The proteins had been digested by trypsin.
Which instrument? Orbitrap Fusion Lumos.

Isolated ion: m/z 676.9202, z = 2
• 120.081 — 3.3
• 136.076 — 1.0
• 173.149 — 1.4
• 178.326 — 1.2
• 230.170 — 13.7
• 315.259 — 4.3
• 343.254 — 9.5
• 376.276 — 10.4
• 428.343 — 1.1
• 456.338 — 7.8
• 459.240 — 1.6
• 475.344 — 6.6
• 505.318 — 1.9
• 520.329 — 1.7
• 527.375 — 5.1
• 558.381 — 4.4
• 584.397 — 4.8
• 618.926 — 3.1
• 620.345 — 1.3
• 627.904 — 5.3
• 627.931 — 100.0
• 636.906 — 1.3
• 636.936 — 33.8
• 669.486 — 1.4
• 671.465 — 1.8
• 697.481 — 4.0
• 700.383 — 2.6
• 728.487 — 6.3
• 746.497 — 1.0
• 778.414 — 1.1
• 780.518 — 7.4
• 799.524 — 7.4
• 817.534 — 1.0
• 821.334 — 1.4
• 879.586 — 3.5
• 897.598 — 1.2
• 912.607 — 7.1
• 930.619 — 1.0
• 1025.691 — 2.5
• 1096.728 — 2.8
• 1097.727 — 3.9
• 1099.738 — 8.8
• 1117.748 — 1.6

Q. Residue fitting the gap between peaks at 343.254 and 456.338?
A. gap=113.084; residue=leucine or isoleucine (L/I); residue mass=113.084

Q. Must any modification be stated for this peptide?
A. Yes; a TMT 6/10/11-plex tag on the N-terminus, phosphorylation on T6 and a TMT 6/10/11-plex tag on K8.

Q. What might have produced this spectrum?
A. [TMT6plex]-LLAGIT[Phospho]VK[TMT6plex]
Reliability: 0.99

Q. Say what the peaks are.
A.
| m/z | ion |
|---|---|
| 230.170 | cleaved tag |
| 315.259 | a(1)+ |
| 343.254 | b(1)+ |
| 376.276 | y(1)+ |
| 428.343 | a(2)+ |
| 456.338 | b(2)+ |
| 475.344 | y(2)+ |
| 527.375 | b(3)+ |
| 558.381 | y(3)-H3PO4+ |
| 584.397 | b(4)+ |
| 627.931 | p-H3PO4++ |
| 669.486 | a(5)+ |
| 671.465 | y(4)-H3PO4+ |
| 697.481 | b(5)+ |
| 728.487 | y(5)-H3PO4+ |
| 780.518 | b(6)-H3PO4+ |
| 799.524 | y(6)-H3PO4+ |
| 879.586 | b(7)-H3PO4+ |
| 912.607 | y(7)-H3PO4+ |

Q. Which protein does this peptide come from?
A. Titin (Ttn, A2ASS6), residues 15485 to 15492.

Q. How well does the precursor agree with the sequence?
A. Theory gives m/z 676.9196; the error is then +0.9 ppm.